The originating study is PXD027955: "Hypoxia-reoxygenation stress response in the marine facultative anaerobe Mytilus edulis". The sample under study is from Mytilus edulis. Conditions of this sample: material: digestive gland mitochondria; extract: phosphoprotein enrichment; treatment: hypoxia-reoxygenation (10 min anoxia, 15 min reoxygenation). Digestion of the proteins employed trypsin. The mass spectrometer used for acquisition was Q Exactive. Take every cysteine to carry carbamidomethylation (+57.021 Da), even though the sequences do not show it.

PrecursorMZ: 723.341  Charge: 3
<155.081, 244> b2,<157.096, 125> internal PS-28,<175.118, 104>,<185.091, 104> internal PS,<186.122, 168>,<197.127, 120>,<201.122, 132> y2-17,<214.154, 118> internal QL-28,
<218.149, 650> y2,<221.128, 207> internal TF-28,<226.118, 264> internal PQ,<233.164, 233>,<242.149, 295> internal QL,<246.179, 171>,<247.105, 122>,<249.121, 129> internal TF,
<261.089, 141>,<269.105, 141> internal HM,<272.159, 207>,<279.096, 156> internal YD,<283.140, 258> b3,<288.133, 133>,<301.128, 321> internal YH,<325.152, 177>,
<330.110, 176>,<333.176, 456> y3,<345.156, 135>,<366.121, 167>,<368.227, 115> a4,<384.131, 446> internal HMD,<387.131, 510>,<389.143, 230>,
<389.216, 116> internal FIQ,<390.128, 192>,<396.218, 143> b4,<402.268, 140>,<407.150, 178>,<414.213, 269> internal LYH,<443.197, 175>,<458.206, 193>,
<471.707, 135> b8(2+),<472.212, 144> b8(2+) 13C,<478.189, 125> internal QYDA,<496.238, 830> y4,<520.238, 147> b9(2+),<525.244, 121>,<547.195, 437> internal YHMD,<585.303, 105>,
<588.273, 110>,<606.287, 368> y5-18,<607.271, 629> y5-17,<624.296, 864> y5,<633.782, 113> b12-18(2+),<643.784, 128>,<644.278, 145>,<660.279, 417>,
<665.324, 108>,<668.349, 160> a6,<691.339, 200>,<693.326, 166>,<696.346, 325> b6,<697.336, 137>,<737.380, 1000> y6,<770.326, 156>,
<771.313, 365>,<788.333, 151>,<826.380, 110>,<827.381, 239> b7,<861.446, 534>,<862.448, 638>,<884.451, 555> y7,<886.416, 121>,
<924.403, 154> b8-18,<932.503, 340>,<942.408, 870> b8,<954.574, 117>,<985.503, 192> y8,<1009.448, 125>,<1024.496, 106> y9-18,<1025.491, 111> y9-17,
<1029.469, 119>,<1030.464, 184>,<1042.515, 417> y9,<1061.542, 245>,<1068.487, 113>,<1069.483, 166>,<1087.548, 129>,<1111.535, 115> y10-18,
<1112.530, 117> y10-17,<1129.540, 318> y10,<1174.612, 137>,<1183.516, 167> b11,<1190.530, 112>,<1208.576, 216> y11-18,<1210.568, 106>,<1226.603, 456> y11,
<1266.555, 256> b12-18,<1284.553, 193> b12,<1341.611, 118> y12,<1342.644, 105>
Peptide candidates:
1. GPQLYHMDPSGTFIQYDAK (0.99)
Modified residues: none
Intensity explained: 61%
Backbone bonds with an ion: 15 of 18
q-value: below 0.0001
Precursor neutral mass: 2167.001 Da